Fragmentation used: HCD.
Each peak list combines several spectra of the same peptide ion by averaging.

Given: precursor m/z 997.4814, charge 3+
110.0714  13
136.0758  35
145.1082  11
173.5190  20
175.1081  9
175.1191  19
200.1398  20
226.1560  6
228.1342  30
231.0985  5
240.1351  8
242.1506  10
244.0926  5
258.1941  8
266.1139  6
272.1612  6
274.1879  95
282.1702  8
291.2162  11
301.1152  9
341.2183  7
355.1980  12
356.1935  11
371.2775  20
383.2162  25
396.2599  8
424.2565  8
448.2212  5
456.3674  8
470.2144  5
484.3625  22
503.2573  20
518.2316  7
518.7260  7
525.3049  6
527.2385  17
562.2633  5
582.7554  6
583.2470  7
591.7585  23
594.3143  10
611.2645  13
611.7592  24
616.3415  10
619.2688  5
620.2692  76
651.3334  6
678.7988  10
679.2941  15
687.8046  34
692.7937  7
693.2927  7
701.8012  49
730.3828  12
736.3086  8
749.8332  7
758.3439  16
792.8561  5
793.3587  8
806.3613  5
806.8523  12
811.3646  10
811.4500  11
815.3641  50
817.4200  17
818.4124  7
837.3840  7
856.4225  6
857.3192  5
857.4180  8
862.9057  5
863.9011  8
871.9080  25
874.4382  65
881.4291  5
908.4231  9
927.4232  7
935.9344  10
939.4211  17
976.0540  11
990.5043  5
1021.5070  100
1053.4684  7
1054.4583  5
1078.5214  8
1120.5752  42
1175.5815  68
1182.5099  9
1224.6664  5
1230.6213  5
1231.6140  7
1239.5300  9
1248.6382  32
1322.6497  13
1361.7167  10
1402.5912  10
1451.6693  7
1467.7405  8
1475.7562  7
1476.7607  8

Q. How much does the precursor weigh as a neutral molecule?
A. M = (m/z − 1.00728) × 3 = 2989.422 Da.

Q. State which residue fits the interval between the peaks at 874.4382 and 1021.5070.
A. Peak-to-peak difference 147.0688; matches phenylalanine (F), residue mass 147.0684.

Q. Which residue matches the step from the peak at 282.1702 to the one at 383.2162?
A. A gap of 101.0460 fits threonine (T), residue mass 101.0477.

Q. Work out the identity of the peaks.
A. 175.1191 y1 +R | 274.1879 y2 +V | 503.2573 y5 +GGD | 616.3415 y6 +L | 730.3828 y7 +N | 817.4200 y8 +S | 874.4382 y9 +G | 1021.5070 y10 +F | 1120.5752 y11 +V | 1248.6382 y12 +Q | 1361.7167 y13 +I | 1475.7562 y14 +N | 282.1702 b1 +(itraq4)-H | 383.2162 b2 +T | 594.3143 b4 +PN | 651.3334 b5 +G | 811.3646 b6 +C(cam) | 939.4211 b7 +Q | 470.2144 b7 2+ | 1053.4684 b8 +N | 527.2385 b8 2+ | 1182.5099 b9 +E | 591.7585 b9 2+ | 1239.5300 b10 +G | 620.2692 b10 2+ | 1402.5912 b11 +Y | 701.8012 b11 2+ | 758.3439 b12 2+ +L | 815.3641 b13 2+ +N | 871.9080 b14 2+ +I | 935.9344 b15 2+ +Q | 856.4225 y9-H2O | 857.4180 y9-NH3 | 1230.6213 y12-H2O | 1231.6140 y12-NH3 | 793.3587 b6-H2O | 518.2316 b8-H2O 2+ | 518.7260 b8-NH3 2+ | 582.7554 b9-H2O 2+ | 583.2470 b9-NH3 2+ | 611.2645 b10-H2O 2+ | 611.7592 b10-NH3 2+ | 692.7937 b11-H2O 2+ | 693.2927 b11-NH3 2+ | 749.8332 b12-NH3 2+ | 806.3613 b13-H2O 2+ | 806.8523 b13-NH3 2+ | 862.9057 b14-H2O 2+ | 927.4232 b15-NH3 2+ | 200.1398 internal-LN-CO | 228.1342 internal-LN | 242.1506 internal-IQ | 244.0926 internal-NE | 301.1152 internal-NEG | 341.2183 internal-LNI | 356.1935 internal-NIQ | 448.2212 internal-GYLN | 110.0714 immonium H | 136.0758 immonium Y | 145.1082 cleaved tag | 818.4124 y8 isotope | 1054.4583 b8 isotope | 1476.7607 y14 isotope

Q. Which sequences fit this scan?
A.
1. (itraq4)-HTPNGC(cam)QNEGYLNIQVFGSNLGGDVR [0.99]

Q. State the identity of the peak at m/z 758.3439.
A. The peak at m/z 758.3439 is the ion b12 2+, which here means the first 12 residues (HTPNGCQNEGYL), charge 2+.

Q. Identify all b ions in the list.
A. b1, b2, b4, b5, b6, b7, b8, b9, b10, b11, b12, b13, b14 and b15.

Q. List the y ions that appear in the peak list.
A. y1, y2, y5, y6, y7, y8, y9, y10, y11, y12, y13 and y14.